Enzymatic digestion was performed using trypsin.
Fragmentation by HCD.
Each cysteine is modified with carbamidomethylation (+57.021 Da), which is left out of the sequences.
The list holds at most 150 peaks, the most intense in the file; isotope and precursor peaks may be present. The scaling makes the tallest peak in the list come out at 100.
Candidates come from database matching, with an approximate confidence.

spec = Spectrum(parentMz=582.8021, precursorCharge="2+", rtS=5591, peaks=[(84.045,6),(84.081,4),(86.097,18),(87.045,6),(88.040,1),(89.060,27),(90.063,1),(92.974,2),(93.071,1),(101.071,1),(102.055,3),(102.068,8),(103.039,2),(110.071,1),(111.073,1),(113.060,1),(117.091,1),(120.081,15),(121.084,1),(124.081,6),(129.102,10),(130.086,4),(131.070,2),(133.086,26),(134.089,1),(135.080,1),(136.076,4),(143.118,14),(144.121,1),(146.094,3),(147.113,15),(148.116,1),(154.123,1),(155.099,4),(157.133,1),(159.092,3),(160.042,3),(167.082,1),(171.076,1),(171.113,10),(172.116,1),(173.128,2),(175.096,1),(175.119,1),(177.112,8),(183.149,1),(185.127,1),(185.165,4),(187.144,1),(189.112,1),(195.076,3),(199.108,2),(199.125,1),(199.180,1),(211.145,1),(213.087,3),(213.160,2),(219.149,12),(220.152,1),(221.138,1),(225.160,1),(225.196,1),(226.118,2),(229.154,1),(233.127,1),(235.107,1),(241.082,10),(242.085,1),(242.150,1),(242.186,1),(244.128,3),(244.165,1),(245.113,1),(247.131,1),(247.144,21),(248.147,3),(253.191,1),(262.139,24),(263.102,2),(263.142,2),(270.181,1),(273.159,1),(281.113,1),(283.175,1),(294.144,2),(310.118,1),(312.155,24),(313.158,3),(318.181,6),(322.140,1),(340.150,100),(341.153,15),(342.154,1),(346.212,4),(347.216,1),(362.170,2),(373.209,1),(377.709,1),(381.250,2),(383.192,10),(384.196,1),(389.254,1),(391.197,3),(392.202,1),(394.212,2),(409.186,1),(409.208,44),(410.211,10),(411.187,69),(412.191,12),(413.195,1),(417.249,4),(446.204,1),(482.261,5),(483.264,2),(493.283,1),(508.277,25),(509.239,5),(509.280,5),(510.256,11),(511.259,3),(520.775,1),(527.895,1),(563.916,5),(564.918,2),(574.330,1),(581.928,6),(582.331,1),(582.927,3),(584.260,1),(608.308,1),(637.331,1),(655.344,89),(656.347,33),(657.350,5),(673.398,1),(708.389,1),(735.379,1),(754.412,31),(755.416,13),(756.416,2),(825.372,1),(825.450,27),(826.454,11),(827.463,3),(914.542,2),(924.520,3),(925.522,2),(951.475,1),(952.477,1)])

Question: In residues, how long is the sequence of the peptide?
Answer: 10 residues.

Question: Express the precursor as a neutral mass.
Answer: From (m/z − 1.00728) × 2 we get 1163.590 Da.

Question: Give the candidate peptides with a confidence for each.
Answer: (-17.03)-QEVAVFVFDK
Conf.: very strong, 99%

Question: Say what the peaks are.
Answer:
- 84.045: a1
- 84.081: imm(K-NH3)
- 88.040: imm(D)
- 101.071: imm(Q)
- 102.055: imm(E)
- 120.081: imm(F)
- 121.084: imm(F) 13C
- 129.102: y1-H2O
- 130.086: y1-NH3
- 143.118: internal VA-CO
- 144.121: internal VA-CO 13C
- 147.113: y1
- 148.116: y1 13C
- 171.113: internal VA
- 172.116: internal VA 13C
- 213.087: a2
- 219.149: internal VF-CO
- 220.152: internal VF-CO 13C
- 235.107: internal FD-CO
- 241.082: b2
- 242.085: b2 13C
- 244.128: y2-H2O
- 245.113: y2-NH3
- 247.144: internal VF
- 248.147: internal VF 13C
- 262.139: y2
- 263.102: internal FD
- 263.142: y2 13C
- 270.181: internal VAV
- 312.155: a3
- 313.158: a3 13C
- 318.181: internal AVF
- 322.140: b3-H2O
- 340.150: b3
- 341.153: b3 13C
- 342.154: b3 13C2
- 346.212: internal VFV
- 347.216: internal VFV 13C
- 362.170: internal VFD
- 377.709: y6++
- 383.192: a4
- 384.196: a4 13C
- 391.197: y3-H2O
- 392.202: y3-H2O 13C
- 394.212: internal FVF
- 409.208: y3
- 410.211: y3 13C
- 411.187: b4
- 412.191: b4 13C
- 413.195: b4 13C2
- 417.249: internal VAVF
- 482.261: a5
- 483.264: a5 13C
- 493.283: internal VFVF
- 508.277: y4
- 509.239: internal FVFD
- 509.280: y4 13C
- 510.256: b5
- 511.259: b5 13C
- 637.331: y5-H2O
- 655.344: y5
- 656.347: y5 13C
- 657.350: y5 13C2
- 754.412: y6
- 755.416: y6 13C
- 756.416: y6 13C2
- 825.450: y7
- 826.454: y7 13C
- 827.463: y7 13C2
- 924.520: y8
- 925.522: y8 13C

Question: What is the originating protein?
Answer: SCY1-like protein 2 (SCYL2, Q6P3W7), residues 59 to 68.

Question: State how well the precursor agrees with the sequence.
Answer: Computed m/z 582.8004, giving +2.9 ppm error.

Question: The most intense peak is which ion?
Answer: Assignment for m/z 340.150: b3, i.e. the first 3 residues (QEV), charge 1+.